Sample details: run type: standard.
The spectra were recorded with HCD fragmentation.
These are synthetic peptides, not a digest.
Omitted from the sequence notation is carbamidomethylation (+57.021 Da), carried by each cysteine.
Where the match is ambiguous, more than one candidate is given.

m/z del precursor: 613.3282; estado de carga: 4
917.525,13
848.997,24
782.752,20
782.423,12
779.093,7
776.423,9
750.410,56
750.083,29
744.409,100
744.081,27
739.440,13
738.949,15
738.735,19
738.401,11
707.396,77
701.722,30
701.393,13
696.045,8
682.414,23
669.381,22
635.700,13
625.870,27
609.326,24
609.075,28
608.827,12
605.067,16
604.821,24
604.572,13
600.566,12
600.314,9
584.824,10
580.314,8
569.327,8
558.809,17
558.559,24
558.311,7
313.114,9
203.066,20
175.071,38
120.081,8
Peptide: DSQNTAHGYLILNRTLHQQLK
Chance of being right: 99%
Calculated mass: 2449.2826 Da
Error: +0.4 ppm
Explained intensity: 52%
Measured neutral mass: 2449.284 Da
Fragment ions: 175.071 a2, 203.066 b2, 313.114 b3-H2O, 569.327 y9 2+, 608.827 parent-H2O 4+, 609.075 parent-NH3 4+, 609.326 parent-NH3 4+ isotope, 625.870 y10 2+, 635.700 y16 3+, 669.381 y17 3+, 682.414 y11 2+, 707.396 y18 3+, 738.949 y12 2+, 750.083 y19 3+, 750.410 y19 3+ isotope, 779.093 y20 3+, 848.997 y14 2+, 917.525 y15 2+